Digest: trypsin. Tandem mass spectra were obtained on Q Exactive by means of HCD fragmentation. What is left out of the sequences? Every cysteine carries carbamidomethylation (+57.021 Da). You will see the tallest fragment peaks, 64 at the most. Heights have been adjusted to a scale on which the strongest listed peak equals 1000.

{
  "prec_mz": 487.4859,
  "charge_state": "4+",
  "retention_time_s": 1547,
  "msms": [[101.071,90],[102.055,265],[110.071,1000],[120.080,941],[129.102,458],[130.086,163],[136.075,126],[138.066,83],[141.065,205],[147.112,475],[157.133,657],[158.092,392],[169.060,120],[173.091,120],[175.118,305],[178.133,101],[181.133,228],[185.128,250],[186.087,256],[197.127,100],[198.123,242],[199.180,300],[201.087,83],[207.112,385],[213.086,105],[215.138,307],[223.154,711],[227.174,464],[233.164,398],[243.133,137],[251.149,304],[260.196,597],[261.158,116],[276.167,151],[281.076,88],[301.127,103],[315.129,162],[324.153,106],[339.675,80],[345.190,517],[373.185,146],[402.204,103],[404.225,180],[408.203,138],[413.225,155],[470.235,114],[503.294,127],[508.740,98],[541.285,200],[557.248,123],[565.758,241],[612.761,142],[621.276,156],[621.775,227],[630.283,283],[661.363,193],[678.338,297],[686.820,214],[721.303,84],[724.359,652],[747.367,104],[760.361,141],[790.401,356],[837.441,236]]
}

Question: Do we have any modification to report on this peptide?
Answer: Modifications to report: none.

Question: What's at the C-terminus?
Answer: R, that is, arginine.

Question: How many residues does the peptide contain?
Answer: The peptide has 16 residues.

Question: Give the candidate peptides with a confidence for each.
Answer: NAEIFIENSNHHQHTR
Est. probability: 99%

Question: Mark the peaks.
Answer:
101.071 → immonium Q
102.055 → immonium E
110.071 → immonium H
120.080 → immonium F
158.092 → a2
169.060 → b2-NH3
175.118 → y1
186.087 → b2
276.167 → y2
315.129 → b3
339.675 → y5(2+)
408.203 → y6(2+)
413.225 → y3
508.740 → y8(2+)
541.285 → y4
557.248 → y9-NH3(2+)
565.758 → y9(2+)
621.276 → y10-H2O(2+)
621.775 → y10-NH3(2+)
630.283 → y10(2+)
678.338 → y5
686.820 → y11(2+)
760.361 → y12(2+)

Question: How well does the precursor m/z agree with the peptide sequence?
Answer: m/z calculated: 487.4859. Resulting error: +0.1 ppm.

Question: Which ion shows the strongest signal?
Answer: The peak at m/z 110.071 is immonium H: the immonium ion of histidine.

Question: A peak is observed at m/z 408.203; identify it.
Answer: m/z 408.203 represents y6(2+), namely the last 6 residues (HHQHTR), charge 2+.

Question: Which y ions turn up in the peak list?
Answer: y1, y2, y3, y4, y5, y6, y8, y9, y10, y11 and y12.